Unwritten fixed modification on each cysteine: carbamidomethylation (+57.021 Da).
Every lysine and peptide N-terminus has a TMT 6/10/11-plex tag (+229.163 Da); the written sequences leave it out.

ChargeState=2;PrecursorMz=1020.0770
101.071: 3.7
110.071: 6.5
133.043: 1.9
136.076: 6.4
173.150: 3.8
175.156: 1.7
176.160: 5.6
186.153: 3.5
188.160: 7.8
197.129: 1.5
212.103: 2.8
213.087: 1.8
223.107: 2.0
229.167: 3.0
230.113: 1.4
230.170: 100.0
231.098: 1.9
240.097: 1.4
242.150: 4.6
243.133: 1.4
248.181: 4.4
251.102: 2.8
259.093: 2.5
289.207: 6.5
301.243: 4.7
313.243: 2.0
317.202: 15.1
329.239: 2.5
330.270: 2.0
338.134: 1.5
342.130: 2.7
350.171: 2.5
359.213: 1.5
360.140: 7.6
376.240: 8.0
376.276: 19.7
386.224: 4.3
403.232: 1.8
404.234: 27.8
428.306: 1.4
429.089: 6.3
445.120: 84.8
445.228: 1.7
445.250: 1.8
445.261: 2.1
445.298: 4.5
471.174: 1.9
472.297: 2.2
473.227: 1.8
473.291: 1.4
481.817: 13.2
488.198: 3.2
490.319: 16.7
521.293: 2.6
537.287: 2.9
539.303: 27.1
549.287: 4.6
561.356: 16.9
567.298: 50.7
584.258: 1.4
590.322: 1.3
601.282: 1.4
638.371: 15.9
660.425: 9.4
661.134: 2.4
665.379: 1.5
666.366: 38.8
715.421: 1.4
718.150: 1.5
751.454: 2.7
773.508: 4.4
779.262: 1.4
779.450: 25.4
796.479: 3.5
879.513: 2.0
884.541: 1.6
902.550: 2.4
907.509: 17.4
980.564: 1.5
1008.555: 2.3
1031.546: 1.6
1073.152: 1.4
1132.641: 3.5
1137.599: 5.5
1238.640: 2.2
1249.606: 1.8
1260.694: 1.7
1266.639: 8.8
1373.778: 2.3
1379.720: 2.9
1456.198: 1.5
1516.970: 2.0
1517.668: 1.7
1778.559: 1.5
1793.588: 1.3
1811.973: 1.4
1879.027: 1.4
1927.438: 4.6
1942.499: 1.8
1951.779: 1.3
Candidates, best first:
1) SSYVLQTEELVANK	confident, 99%
Modified residues: only the fixed ones
Backbone bonds with an ion: 13 of 13
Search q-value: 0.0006
Protein: Semenogelin-1 (SEMG1, P04279)
Protein positions: 192-205
Protein's organism: Homo sapiens
Ions assigned: Q immonium 101.071 | Y immonium 136.076 | internal-QT-18 212.103 | internal-TE-18 213.087 | internal-SY-28 223.107 | internal-QT 230.113 | intact tag 230.170 | internal-TE 231.098 | internal-LQ 242.150 | internal-EL 243.133 | internal-SY 251.102 | internal-EE 259.093 | a1 289.207 | b1 317.202 | internal-TEE-18 342.130 | internal-SYV 350.171 | internal-TEE 360.140 | a2 376.240 | y1 376.276 | b2-18 386.224 | b2 404.234 | internal-TEEL 473.227 | y2-17 473.291 | internal-QTEE 488.198 | y2 490.319 | a3 539.303 | b3-18 549.287 | y3 561.356 | b3 567.298 | a4 638.371 | y4 660.425 | b4 666.366 | a5 751.454 | y5 773.508 | b5 779.450 | a6 879.513 | y6-18 884.541 | y6 902.550 | b6 907.509 | a7 980.564 | b7 1008.555 | y8 1132.641 | b8 1137.599 | a9 1238.640 | b9-17 1249.606 | y9 1260.694 | b9 1266.639 | y10 1373.778 | b10 1379.720

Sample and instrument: The origin of the sample is Homo sapiens. The study sought seminal plasma proteome signatures of infertile men grouped by semen parameters (normozoospermic, asthenozoospermic, oligozoospermic, azoospermic; 4 each). It used TMT 10-plex quantification in two multiplex pools, each with 8 patient samples plus a pooled internal control, and analysed stable-protein pairs. The single deposited run is one multiplexed pool mixing several patient groups. The sample: material: seminal plasma. The sample was digested using trypsin. The instrument was LTQ Orbitrap Velos, and the fragmentation method was HCD.